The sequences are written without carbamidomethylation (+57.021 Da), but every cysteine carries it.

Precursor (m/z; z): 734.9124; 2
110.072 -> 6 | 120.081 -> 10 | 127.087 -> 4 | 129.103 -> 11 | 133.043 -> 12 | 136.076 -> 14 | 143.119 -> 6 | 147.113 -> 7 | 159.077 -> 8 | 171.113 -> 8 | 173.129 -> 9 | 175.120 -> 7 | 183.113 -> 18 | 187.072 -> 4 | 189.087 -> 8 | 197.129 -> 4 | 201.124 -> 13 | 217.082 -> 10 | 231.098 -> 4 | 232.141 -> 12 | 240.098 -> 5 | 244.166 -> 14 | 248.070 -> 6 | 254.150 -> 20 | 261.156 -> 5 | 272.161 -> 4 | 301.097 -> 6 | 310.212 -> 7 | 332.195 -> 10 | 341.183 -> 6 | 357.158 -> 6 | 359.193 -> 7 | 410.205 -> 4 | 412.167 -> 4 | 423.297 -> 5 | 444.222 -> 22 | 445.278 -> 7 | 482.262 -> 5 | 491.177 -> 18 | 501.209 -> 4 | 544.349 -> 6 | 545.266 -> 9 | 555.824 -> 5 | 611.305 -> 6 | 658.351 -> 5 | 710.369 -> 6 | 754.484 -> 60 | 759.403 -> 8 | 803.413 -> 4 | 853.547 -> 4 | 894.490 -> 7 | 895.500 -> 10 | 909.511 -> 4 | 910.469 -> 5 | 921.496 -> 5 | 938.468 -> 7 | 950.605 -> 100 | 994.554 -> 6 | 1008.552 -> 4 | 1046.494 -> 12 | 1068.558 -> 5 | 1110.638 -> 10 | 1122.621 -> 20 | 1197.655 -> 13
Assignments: [(147.113, "y1 +K"), (261.156, "y3 +GG"), (332.195, "y4 +A"), (445.278, "y5 +I"), (544.349, "y6 +V"), (754.484, "y8 +PI"), (853.547, "y9 +V"), (950.605, "y10 +P"), (1110.638, "y11 +C"), (555.824, "y11^2"), (201.124, "b2 +VT"), (272.161, "b3 +A"), (359.193, "b4 +S"), (129.103, "y1-H2O"), (183.113, "b2-H2O"), (254.150, "b3-H2O"), (341.183, "b4-H2O"), (501.209, "b5-H2O"), (173.129, "a2"), (244.166, "a3"), (159.077, "int. AS"), (197.129, "int. PV"), (248.070, "int. SC"), (310.212, "int. VPI"), (357.158, "int. CPV"), (423.297, "int. PIVI"), (133.043, "immonium C(cam)")]
Proposed sequence: VTASCPVPIVIAGGK
Confidence: firm
Mods: only the fixed ones
Elemental formula: C65H113N17O19S
Explained intensity: 55%
Backbone bonds with an ion: 11 of 14
Measured neutral mass: 1467.810 Da
Residues whose order the peaks leave open: V1-T2, P8-I9

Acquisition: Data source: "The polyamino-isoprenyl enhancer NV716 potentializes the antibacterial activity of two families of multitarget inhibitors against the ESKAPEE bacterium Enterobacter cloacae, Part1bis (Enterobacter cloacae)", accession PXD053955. Species of origin: Enterobacter cloacae. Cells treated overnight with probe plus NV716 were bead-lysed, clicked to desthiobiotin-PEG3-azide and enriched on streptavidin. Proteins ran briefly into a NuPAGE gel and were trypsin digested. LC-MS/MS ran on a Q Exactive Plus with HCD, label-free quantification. Digestion was done with trypsin. For these measurements the instrument was Q Exactive Plus. Peaks come from MaxQuant's processed lists, in which most multiply charged fragments are given as 1+.